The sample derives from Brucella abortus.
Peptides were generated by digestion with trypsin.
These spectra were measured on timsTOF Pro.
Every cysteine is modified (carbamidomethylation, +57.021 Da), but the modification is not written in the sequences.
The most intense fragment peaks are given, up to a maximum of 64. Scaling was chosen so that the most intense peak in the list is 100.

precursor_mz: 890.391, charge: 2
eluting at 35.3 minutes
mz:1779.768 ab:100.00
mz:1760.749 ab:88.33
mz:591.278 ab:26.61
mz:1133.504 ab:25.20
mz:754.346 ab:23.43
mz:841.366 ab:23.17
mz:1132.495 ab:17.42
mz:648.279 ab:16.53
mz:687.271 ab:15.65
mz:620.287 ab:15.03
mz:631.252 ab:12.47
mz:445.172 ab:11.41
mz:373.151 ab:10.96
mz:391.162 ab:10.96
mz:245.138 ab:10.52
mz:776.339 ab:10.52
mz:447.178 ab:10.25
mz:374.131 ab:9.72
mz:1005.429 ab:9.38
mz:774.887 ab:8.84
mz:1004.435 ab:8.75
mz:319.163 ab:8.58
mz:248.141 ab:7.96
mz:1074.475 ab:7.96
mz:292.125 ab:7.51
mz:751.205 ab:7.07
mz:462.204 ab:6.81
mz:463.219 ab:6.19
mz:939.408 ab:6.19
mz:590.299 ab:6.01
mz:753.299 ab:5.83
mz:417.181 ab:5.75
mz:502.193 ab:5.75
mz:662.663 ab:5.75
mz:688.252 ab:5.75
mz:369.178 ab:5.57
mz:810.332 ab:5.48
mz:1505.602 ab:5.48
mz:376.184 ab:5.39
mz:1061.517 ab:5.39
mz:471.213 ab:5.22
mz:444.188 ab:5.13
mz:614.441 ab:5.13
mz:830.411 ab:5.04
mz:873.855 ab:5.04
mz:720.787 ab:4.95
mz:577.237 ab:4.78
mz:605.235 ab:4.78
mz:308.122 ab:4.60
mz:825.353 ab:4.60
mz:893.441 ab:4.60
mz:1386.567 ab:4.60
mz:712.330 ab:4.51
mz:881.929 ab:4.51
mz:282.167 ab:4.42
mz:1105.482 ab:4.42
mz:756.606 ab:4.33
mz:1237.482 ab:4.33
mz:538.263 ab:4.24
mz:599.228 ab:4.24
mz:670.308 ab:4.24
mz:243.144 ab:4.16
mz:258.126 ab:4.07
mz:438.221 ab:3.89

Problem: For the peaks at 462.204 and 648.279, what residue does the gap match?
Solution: A residue mass of 186.079, that of tryptophan (W), matches the observed gap of 186.075.

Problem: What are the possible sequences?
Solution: QFDAWGAYSYQSGN(deam)GK
Est. probability: 95%

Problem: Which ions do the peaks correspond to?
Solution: {"precursor": 1779.768, "y6": 591.278, "y7": 754.346, "y8": 841.366, "y11": 1132.495, "b5": 648.279, "a5": 620.287, "b5-NH3": 631.252, "b4-NH3": 445.172, "b3-H2O": 373.151, "b3": 391.162, "b7": 776.339, "b3-NH3": 374.131, "y9": 1004.435, "y3": 319.163, "a2": 248.141, "b4": 462.204, "y5": 463.219, "b8": 939.408, "y4": 376.184, "b4-H2O": 444.188, "b12-H2O": 1386.567, "b2-H2O": 258.126}

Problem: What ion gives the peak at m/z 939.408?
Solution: The peak at m/z 939.408 comes from b8, that is, the first 8 residues (QFDAWGAY), charge 1+.

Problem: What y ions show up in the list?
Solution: y3, y4, y5, y6, y7, y8, y9 and y11.

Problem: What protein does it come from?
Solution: Uncharacterized protein (BruAb1_0078, Q57FT8), residues 30 to 45.